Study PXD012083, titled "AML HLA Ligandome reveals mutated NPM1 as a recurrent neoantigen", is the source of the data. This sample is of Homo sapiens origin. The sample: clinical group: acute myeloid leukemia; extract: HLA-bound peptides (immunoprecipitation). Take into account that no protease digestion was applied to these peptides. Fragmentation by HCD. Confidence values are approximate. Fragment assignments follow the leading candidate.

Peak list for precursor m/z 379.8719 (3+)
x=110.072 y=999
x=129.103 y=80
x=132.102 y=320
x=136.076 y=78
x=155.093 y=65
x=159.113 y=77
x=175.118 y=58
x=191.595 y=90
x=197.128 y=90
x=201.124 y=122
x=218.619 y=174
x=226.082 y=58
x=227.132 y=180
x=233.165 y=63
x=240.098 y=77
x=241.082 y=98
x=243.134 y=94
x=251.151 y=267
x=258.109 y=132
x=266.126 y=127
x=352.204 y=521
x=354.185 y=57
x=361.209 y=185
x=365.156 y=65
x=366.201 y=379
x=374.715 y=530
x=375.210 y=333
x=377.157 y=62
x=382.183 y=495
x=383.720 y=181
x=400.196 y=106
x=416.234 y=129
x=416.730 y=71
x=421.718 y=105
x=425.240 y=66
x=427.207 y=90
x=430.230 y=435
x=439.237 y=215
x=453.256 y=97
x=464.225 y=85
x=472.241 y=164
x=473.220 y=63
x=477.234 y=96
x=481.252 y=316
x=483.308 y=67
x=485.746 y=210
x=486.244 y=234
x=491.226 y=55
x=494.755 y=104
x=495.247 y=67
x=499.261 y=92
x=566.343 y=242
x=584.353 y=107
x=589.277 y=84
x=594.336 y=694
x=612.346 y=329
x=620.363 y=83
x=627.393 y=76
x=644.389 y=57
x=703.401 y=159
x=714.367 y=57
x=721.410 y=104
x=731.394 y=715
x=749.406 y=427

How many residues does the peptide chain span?
The peptide is 9 residues long.

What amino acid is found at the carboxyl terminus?
L/I, that is, leucine or isoleucine.

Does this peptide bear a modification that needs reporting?
No, there is none to report.

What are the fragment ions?
110.072 = immonium H | 731.394 = b6-H2O | 594.336 = b5-H2O | 382.183 = b3-H2O | 430.230 = b7-H2O^2+ | 749.406 = b6 | 366.201 = b6-H2O^2+ | 375.210 = b6^2+ | 612.346 = b5 | 132.102 = y1 | 481.252 = b4-H2O | 251.151 = int. LH | 439.237 = b7^2+ | 258.109 = int. QE | 266.126 = int. HQ | 584.353 = a5 | 400.196 = b3 | 494.755 = b8-H2O^2+ | 721.410 = a6 | 243.134 = y2-H2O | 499.261 = b4 | 191.595 = b3-H2O^2+ | 240.098 = int. QE-H2O | 483.308 = int. NRVL | 495.247 = b8-NH3^2+ | 226.082 = b2-H2O

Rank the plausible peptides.
ENRVLHQEL
Reliability: 99%

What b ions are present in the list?
b3, b4, b5, b6 and b7.

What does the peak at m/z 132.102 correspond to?
For m/z 132.102, the assignment is y1: the last residue (L), charge 1+.

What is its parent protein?
Angiomotin-like protein 1 (AMOTL1, Q8IY63), residues 451 to 459.

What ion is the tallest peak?
At m/z 110.072: immonium H, corresponding to the immonium ion of histidine.